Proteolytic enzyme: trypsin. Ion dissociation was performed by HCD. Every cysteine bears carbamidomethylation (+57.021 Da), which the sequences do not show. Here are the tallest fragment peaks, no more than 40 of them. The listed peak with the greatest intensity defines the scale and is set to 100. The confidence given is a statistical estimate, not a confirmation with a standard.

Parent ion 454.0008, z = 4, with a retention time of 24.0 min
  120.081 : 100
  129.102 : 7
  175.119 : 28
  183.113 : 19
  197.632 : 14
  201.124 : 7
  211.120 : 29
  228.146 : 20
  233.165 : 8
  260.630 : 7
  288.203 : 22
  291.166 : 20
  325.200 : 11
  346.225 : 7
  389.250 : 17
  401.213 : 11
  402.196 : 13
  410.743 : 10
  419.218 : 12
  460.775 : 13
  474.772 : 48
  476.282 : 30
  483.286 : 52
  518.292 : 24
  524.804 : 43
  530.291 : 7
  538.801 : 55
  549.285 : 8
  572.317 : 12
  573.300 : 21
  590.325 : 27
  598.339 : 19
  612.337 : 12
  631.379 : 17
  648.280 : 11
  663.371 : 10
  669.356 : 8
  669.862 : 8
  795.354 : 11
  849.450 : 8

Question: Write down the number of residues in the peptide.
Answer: Peptide length = 15 residues.

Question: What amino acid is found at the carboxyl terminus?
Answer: Arginine, i.e. R.

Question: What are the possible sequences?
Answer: ARPPLREQQFNSTIR (prob. 99%)

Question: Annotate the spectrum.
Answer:
ion	m/z
Imm-F	120.081
y1	175.119
b2-NH3	211.120
b2	228.146
y2	288.203
b3	325.200
b6^2+	346.225
y3	389.250
b7^2+	410.743
b8^2+	474.772
y4	476.282
b9-NH3^2+	530.291
b9^2+	538.801
y5-H2O	572.317
y5-NH3	573.300
y5	590.325
b10^2+	612.337
b11^2+	669.356
b11^2+ isotope	669.862

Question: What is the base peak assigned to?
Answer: The peak at m/z 120.081 comes from Imm-F, that is, the immonium ion of phenylalanine.